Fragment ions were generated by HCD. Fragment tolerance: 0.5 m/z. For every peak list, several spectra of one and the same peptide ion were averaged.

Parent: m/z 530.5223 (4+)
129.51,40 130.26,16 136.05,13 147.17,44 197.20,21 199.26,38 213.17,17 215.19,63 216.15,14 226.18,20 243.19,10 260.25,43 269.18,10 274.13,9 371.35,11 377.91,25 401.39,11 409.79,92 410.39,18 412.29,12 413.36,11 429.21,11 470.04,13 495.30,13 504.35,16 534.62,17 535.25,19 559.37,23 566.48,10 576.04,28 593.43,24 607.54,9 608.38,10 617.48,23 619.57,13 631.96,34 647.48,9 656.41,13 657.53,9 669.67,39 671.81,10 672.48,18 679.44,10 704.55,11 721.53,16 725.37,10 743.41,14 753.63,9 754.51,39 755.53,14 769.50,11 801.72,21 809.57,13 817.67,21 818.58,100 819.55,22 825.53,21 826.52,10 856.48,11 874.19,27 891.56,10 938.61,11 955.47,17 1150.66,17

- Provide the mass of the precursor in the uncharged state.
  (m/z − 1.00728) × 4 = 2118.060 Da.

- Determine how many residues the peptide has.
  Number of residues: 19.

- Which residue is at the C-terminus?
  It is lysine (K).

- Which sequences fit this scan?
    ILC[+57.0215]MHGGLSPDLAHLDEIK (confidence 0.99)

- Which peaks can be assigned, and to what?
  - y1, 147.17
- y2, 260.25
- y18+++, 669.67
- y6, 754.51
- a2, 199.26
- y17+++, 631.96
- y10++, 576.04
- y6++, 377.91
- y5, 617.48
- y7, 825.53
- y15++, 801.72
- y10, 1150.66
- y4, 504.35
- y6 iso1, 755.53
- y8++ or y13+++, 470.04
- y11++, 619.57
- y8, 938.61
- y13++, 704.55
- b7, 769.50
- y7 iso1, 826.52

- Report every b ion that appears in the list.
  b7.

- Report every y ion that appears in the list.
  y1, y2, y4, y5, y6, y7, y8, y10, y11, y13, y15, y17 and y18.

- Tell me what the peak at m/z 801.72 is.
  Peak m/z 801.72 -> y15++: the last 15 residues (HGGLSPDLAHLDEIK), charge 2+.